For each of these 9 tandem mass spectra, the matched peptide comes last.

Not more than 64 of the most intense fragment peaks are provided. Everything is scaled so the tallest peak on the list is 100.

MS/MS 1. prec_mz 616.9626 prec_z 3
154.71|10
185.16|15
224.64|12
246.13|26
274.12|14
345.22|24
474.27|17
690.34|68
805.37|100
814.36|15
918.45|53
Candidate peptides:
  C(+57.02)LVWEGSVLDSEEGIR (high)
Modifications: carbamidomethylation on C1 | Formula: C79H125N21O28S | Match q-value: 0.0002
Marked peaks: 345.22 is y3 | 474.27 is y4 | 690.34 is y6 | 805.37 is y7 | 918.45 is y8 | 274.12 is b2 | 814.36 is b7-H2O | 246.13 is a2

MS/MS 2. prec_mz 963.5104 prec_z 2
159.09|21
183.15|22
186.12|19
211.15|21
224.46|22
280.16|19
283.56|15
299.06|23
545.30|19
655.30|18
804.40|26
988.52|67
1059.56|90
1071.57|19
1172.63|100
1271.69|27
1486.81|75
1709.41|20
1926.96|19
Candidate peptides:
  NDPLSGAVIAAIMQEAGLR (high)
Modifications: none | Formula: C82H140N24O27S | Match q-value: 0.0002
Marked peaks: 545.30 is y5 | 804.40 is y7 | 988.52 is y9 | 1059.56 is y10 | 1172.63 is y11 | 1271.69 is y12 | 1486.81 is y15 | 655.30 is b7

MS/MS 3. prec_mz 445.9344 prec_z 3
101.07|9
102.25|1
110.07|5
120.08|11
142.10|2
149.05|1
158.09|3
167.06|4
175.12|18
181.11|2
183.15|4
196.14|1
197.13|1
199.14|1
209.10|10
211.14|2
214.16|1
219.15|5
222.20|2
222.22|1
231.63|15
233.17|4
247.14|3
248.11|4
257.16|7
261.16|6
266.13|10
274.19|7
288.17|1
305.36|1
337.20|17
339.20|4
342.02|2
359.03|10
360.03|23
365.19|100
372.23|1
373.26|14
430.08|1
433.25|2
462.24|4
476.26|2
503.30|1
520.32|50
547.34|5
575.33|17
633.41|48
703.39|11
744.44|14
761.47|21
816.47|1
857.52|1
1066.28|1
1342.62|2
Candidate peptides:
  HAGVPLQLFVVR (very high)
Modifications: none | Formula: C63H102N18O14 | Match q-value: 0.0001
Marked peaks: 175.12 is y1 | 274.19 is y2 | 373.26 is y3 | 520.32 is y4 | 633.41 is y5 | 761.47 is y6 | 209.10 is b2 | 266.13 is b3 | 365.19 is b4 | 462.24 is b5 | 231.63 is b5++ | 575.33 is b6 | 288.17 is b6++ | 703.39 is b7 | 816.47 is b8 | 158.09 is y1-NH3 | 257.16 is y2-NH3 | 503.30 is y4-NH3 | 744.44 is y6-NH3 | 857.52 is y7-NH3 | 248.11 is b3-H2O | 181.11 is a2 | 337.20 is a4 | 547.34 is a6 | 183.15 is int(PL-CO) | 197.13 is int(VP) | 199.14 is int(VV) | 211.14 is int(PL) | 219.15 is int(FV-CO) | 233.17 is int(LF-CO) | 247.14 is int(FV) | 261.16 is int(LF) | 339.20 is int(PLQ) | 101.07 is imm Q | 110.07 is imm H | 120.08 is imm F

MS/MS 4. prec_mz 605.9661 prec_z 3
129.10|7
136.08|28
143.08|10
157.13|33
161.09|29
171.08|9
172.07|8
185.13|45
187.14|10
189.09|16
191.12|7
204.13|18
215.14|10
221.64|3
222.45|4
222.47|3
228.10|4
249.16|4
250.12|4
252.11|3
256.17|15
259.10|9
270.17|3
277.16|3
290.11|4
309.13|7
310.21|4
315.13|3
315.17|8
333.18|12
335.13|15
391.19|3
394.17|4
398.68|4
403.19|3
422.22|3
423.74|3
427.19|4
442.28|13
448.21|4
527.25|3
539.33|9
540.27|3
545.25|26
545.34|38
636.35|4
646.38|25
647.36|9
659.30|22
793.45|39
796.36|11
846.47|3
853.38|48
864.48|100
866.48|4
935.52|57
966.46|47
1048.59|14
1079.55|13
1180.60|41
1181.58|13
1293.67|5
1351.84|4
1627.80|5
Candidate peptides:
  TSGNYITIIGHNPDEGK (very high)
Modifications: none | Formula: C78H122N22O28 | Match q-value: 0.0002
Marked peaks: 204.13 is y2 | 333.18 is y3 | 659.30 is y6 | 796.36 is y7 | 398.68 is y7++ | 853.38 is y8 | 427.19 is y8++ | 966.46 is y9 | 1079.55 is y10 | 540.27 is y10++ | 1180.60 is y11 | 1293.67 is y12 | 1627.80 is y15 | 189.09 is b2 | 129.10 is y1-H2O | 315.17 is y3-H2O | 527.25 is y5-H2O | 171.08 is b2-H2O | 228.10 is b3-H2O | 161.09 is a2 | 259.10 is int(SGN) | 309.13 is int(GHN) | 335.13 is int(GNY) | 391.19 is int(NYI) | 422.22 is int(IGHN) | 136.08 is imm Y

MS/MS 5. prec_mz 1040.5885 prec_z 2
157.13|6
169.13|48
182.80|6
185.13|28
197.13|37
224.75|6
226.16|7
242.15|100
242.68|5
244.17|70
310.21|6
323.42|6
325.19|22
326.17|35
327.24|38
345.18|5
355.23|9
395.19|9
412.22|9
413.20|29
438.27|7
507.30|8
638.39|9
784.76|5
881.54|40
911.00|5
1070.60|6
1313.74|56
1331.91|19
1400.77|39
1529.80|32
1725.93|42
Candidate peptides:
  LAGLPVESPTSFPVQSLIPK (high)
Modifications: none | Formula: C97H158N22O28 | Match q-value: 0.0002
Marked peaks: 244.17 is y2 | 881.54 is y8 | 1313.74 is y12 | 1400.77 is y13 | 1529.80 is y14 | 1725.93 is y16 | 185.13 is b2 | 242.15 is b3 | 355.23 is b4 | 911.00 is y17-H2O++ | 157.13 is a2 | 169.13 is int(PV-CO) | 197.13 is int(PV) | 310.21 is int(LPV) | 325.19 is int(PVQ) | 326.17 is int(PVE) | 412.22 is int(PVQS) | 413.20 is int(PVES) | 638.39 is int(PVQSLI)

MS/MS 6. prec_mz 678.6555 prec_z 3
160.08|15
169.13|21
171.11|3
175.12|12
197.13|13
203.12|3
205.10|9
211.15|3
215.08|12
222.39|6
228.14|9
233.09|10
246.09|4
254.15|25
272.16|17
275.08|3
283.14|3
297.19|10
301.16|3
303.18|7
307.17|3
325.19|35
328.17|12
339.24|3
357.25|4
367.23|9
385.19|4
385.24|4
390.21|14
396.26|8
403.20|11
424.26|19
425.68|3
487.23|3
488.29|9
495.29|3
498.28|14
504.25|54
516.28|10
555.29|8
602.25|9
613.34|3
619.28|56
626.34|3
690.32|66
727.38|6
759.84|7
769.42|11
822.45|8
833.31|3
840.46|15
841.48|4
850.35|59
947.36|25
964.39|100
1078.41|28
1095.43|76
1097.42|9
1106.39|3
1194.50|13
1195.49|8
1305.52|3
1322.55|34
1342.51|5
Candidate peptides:
  MTLGLPVGAVMNC(+57.02)ADNSGAR (very high)
Modifications: carbamidomethylation on C13 | Formula: C82H140N26O28S3 | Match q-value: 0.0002
Marked peaks: 175.12 is y1 | 303.18 is y3 | 390.21 is y4 | 504.25 is y5 | 619.28 is y6 | 690.32 is y7 | 850.35 is y8 | 425.68 is y8++ | 964.39 is y9 | 1095.43 is y10 | 1194.50 is y11 | 1322.55 is y13 | 759.84 is y15++ | 233.09 is b2 | 403.20 is b4 | 516.28 is b5 | 613.34 is b6 | 769.42 is b8 | 840.46 is b9 | 487.23 is y5-NH3 | 602.25 is y6-NH3 | 947.36 is y9-NH3 | 1078.41 is y10-NH3 | 215.08 is b2-H2O | 328.17 is b3-H2O | 385.19 is b4-H2O | 498.28 is b5-H2O | 822.45 is b9-H2O | 205.10 is a2 | 488.29 is a5 | 169.13 is int(PV-CO) | 171.11 is int(LG) | 197.13 is int(PV) | 211.15 is int(LP) | 228.14 is int(VGA) | 246.09 is int(MN) | 254.15 is int(PVG) | 272.16 is int(TLG) | 275.08 is int(NC(+57.02)) | 325.19 is int(PVGA) | 367.23 is int(GLPV) | 385.24 is int(TLGL) | 424.26 is int(PVGAV) | 555.29 is int(PVGAVM)

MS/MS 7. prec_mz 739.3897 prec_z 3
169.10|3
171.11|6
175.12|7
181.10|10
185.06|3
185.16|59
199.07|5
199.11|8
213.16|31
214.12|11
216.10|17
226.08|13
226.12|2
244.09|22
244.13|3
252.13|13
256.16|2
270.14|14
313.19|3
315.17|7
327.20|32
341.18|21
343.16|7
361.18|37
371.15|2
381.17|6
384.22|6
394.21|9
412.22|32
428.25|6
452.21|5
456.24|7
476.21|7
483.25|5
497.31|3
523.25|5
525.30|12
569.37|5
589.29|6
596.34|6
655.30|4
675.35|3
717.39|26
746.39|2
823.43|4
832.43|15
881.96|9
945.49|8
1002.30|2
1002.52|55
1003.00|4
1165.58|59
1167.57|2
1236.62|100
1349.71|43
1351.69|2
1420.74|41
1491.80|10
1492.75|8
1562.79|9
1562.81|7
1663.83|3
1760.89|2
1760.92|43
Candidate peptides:
  IVNEPTAAAIAYGLDKLDGER (very high)
Modifications: none | Formula: C97H158N26O33 | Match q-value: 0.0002
Marked peaks: 175.12 is y1 | 361.18 is y3 | 181.10 is y3++ | 476.21 is y4 | 589.29 is y5 | 717.39 is y6 | 945.49 is y8 | 1002.52 is y9 | 1165.58 is y10 | 1236.62 is y11 | 1349.71 is y12 | 675.35 is y12++ | 1420.74 is y13 | 746.39 is y14++ | 1562.81 is y15 | 1760.92 is y17 | 213.16 is b2 | 327.20 is b3 | 456.24 is b4 | 823.43 is y16-H2O++ | 185.16 is a2 | 428.25 is a4 | 171.11 is int(GL) | 199.11 is int(PT) | 214.12 is int(VN) | 216.10 is int(NE-CO) | 226.08 is int(NE-H2O) | 244.09 is int(NE) | 252.13 is int(PTA-H2O) | 256.16 is int(AAI) | 270.14 is int(PTA) | 315.17 is int(TAAA) | 341.18 is int(PTAA) | 343.16 is int(VNE) | 412.22 is int(PTAAA) | 525.30 is int(PTAAAI)

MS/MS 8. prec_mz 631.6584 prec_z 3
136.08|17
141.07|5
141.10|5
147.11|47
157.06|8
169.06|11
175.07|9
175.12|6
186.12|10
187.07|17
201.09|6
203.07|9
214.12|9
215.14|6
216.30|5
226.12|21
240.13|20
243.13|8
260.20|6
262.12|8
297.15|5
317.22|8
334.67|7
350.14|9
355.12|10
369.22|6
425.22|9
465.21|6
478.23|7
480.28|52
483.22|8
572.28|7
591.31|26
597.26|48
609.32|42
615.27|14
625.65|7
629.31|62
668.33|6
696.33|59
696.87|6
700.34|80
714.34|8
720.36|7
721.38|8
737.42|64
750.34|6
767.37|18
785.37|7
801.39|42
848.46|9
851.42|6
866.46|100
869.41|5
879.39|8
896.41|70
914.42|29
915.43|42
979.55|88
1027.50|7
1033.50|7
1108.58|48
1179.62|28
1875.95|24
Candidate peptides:
  EGADKNVAELEKEYGIK (very high)
Modifications: none | Formula: C82H133N21O30 | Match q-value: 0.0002
Marked peaks: 147.11 is y1 | 260.20 is y2 | 317.22 is y3 | 480.28 is y4 | 609.32 is y5 | 737.42 is y6 | 369.22 is y6++ | 866.46 is y7 | 979.55 is y8 | 1108.58 is y9 | 1179.62 is y10 | 696.87 is y12++ | 187.07 is b2 | 615.27 is b6 | 714.34 is b7 | 785.37 is b8 | 914.42 is b9 | 1027.50 is b10 | 591.31 is y5-H2O | 848.46 is y7-H2O | 425.22 is y7-NH3++ | 169.06 is b2-H2O | 355.12 is b4-H2O | 483.22 is b5-H2O | 597.26 is b6-H2O | 696.33 is b7-H2O | 767.37 is b8-H2O | 896.41 is b9-H2O | 625.65 is prec-H2O+++ | 186.12 is int(NV-CO) | 201.09 is int(AE) | 214.12 is int(NV) | 215.14 is int(EL-CO) | 243.13 is int(EL) | 350.14 is int(EYG) | 478.23 is int(KEYG) | 136.08 is imm Y

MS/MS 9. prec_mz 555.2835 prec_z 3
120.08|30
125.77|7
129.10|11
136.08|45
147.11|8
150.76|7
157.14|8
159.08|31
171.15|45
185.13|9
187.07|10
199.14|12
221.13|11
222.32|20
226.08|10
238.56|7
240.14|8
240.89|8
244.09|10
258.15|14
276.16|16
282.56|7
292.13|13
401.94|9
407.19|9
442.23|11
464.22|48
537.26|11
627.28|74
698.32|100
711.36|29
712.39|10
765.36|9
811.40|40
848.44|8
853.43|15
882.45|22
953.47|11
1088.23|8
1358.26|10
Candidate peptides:
  VVNEPTAAALAYGMEK (very high)
Modifications: none | Formula: C73H118N18O24S | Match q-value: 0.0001
Marked peaks: 147.11 is y1 | 276.16 is y2 | 407.19 is y3 | 464.22 is y4 | 627.28 is y5 | 698.32 is y6 | 811.40 is y7 | 882.45 is y8 | 953.47 is y9 | 199.14 is b2 | 442.23 is b4 | 711.36 is b7 | 853.43 is b9 | 129.10 is y1-H2O | 258.15 is y2-H2O | 171.15 is a2 | 157.14 is int(AL-CO) | 185.13 is int(AL) | 226.08 is int(NE-H2O) | 244.09 is int(NE) | 292.13 is int(AYG) | 136.08 is imm Y

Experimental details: In terms of species, the sample is from Verticillium dahliae JR2. Proteins were proteolysed with trypsin. Spectrometer: Q Exactive HF. The peak lists were processed by MaxQuant, which moves fragments of known charge to their 1+ m/z.